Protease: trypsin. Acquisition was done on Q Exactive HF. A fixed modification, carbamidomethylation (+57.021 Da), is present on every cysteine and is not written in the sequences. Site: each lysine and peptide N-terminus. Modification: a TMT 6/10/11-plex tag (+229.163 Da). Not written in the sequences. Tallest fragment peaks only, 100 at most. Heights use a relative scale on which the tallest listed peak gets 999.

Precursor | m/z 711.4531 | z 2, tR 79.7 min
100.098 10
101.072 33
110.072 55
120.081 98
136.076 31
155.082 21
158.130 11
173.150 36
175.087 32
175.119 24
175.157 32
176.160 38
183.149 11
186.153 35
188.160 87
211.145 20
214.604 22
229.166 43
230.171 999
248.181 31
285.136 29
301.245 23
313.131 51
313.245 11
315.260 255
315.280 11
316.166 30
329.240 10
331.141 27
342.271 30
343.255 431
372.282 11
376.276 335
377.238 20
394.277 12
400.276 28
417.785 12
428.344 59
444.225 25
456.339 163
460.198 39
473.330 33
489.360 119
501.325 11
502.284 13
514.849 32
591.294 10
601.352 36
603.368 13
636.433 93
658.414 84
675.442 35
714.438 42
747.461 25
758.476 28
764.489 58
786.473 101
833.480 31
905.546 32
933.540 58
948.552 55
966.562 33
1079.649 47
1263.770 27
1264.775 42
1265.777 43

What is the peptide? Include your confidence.
IIW(+15.99)QFIK
Est. probability: 90%
Other contenders: none

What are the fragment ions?
mz,ion
376.276,y1
489.360,y2
636.433,y3
764.489,y4
966.562,y5
1079.649,y6
343.255,b1
456.339,b2
658.414,b3
786.473,b4
933.540,b5
747.461,y4-NH3
315.260,a1
428.344,a2
758.476,a4
905.546,a5
316.166,internal-IW(+15.99)
331.141,internal-W(+15.99)Q
444.225,internal-IW(+15.99)Q
591.294,internal-IW(+15.99)QF
101.072,immonium Q
120.081,immonium F
230.171,whole tag

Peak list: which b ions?
b1, b2, b3, b4 and b5.